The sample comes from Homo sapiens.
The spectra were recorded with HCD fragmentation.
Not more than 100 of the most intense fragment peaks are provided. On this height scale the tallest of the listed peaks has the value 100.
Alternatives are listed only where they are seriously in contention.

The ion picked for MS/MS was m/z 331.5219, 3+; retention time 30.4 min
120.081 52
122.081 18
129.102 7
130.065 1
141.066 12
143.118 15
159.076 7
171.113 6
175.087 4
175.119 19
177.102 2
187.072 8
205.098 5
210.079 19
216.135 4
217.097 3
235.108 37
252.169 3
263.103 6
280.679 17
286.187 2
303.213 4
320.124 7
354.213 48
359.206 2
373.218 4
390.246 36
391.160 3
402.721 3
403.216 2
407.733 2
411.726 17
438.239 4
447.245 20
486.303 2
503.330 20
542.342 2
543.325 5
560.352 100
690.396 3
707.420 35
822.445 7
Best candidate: VADFGLSRK
Estimated confidence: 99%
Competing matches: nothing close
Modified residues: none | Elemental formula: C44H73N13O13 | Theoretical neutral mass: 991.5451 Da | Mass error: -1.2 ppm | Protein: Tyrosine-protein kinase receptor TYRO3 (TYRO3, Q06418) | Location: 671-679 | Organism: Homo sapiens
What each peak is:
  303.213 y2
  390.246 y3
  503.330 y4
  252.169 y4²⁺
  560.352 y5
  280.679 y5²⁺
  707.420 y6
  354.213 y6²⁺
  822.445 y7
  411.726 y7²⁺
  447.245 y8²⁺
  171.113 b2
  129.102 y1-H2O
  286.187 y2-NH3
  373.218 y3-NH3
  486.303 y4-NH3
  542.342 y5-H2O
  543.325 y5-NH3
  690.396 y6-NH3
  402.721 y7-H2O²⁺
  403.216 y7-NH3²⁺
  438.239 y8-H2O²⁺
  143.118 a2
  159.076 int. AD-CO
  177.102 int. FG-CO
  187.072 int. AD
  205.098 int. FG
  235.108 int. DF-CO
  263.103 int. DF
  320.124 int. DFG
  391.160 int. ADFG
  120.081 imm(F)